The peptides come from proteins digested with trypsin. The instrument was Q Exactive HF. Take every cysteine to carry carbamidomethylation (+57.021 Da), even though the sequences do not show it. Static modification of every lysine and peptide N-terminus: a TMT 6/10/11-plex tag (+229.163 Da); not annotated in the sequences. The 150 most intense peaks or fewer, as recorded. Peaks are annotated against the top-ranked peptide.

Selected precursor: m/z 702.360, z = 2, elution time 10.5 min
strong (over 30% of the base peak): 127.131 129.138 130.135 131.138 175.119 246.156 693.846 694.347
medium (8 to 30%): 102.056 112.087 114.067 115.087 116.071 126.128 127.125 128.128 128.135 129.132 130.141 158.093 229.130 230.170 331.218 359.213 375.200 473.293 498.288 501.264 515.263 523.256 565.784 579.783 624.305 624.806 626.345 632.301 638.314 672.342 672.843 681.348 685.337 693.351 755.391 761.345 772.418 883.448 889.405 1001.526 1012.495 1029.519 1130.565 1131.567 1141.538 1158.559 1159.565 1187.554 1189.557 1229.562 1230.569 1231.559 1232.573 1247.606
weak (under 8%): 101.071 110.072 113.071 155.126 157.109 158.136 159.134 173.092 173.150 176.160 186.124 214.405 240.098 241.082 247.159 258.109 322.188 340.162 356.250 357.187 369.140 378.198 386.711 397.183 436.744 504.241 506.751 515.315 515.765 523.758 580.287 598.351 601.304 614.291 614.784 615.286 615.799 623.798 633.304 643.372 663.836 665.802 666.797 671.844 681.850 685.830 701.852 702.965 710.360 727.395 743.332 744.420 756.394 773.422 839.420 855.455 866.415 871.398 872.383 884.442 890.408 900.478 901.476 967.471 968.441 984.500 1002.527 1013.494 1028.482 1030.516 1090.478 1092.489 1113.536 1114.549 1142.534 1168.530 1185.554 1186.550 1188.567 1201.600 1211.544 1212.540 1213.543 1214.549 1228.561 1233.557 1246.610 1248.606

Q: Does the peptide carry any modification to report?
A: No reportable modification.

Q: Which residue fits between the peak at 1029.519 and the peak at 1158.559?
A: A residue mass of 129.043, that of glutamate (E), matches the observed gap of 129.040.

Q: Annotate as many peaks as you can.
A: Imm-Q 101.07, Imm-E 102.06, Imm-R-NH3 112.09, reporter 126.13, reporter 127.13, reporter 127.13, reporter 128.13, reporter 128.14, reporter 129.13, reporter 129.14, reporter 130.14, reporter 130.14, reporter 131.14, y1-H2O+ 157.11, y1-NH3+ 158.09, y1+ 175.12, y2-NH3+ 229.13, intact tag 230.17, internal-QE-H2O 240.10, y2+ 246.16, y2+ M+1 247.16, internal-QE 258.11, a1+ 331.22, y3-H2O+ 357.19, b1+ 359.21, y3+ 375.20, b4-NH3++ 378.20, b4++ 386.71, b2-NH3+ 498.29, y4+ 504.24, b6-NH3++ 506.75, b6++ 515.26, b2+ 515.32, b6++ M+1 515.77, y8++ 523.26, y8++ M+1 523.76, b7++ 579.78, b7++ M+1 580.29, y5-H2O+ 614.29, b3-NH3+ 626.35, y5+ 632.30, y5+ M+1 633.30, b3+ 643.37, parent-H2O++ 693.35, parent-NH3++ 693.85, parent-NH3++ M+1 694.35, y6-H2O+ 743.33, a4+ 744.42, b4-NH3+ 755.39, b4-NH3+ M+1 756.39, y6+ 761.35, b4+ 772.42, b4+ M+1 773.42, y7-H2O+ 871.40, y7-NH3+ 872.38, b5-NH3+ 883.45, y7+ 889.41, y7+ M+1 890.41, b5+ 900.48, b5+ M+1 901.48, a6+ 1001.53, a6+ M+1 1002.53, b6-NH3+ 1012.50, b6-NH3+ M+1 1013.49, y8-NH3+ 1028.48, b6+ 1029.52, b6+ M+1 1030.52, a7+ 1130.57, a7+ M+1 1131.57, b7-NH3+ 1141.54, b7-NH3+ M+1 1142.53, b7+ 1158.56, b7+ M+1 1159.57

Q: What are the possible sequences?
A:
* ERQEQEEAR [confident, 99%]

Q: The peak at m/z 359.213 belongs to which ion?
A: mz=359.213; ion=b1+; description=the first residue (E), charge 1+

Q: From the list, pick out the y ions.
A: y1, y2, y3, y4, y5, y6, y7 and y8.

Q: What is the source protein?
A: Src substrate cortactin (Cttn, Q60598), residues 380 to 388.

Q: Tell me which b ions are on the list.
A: b1, b2, b3, b4, b5, b6 and b7.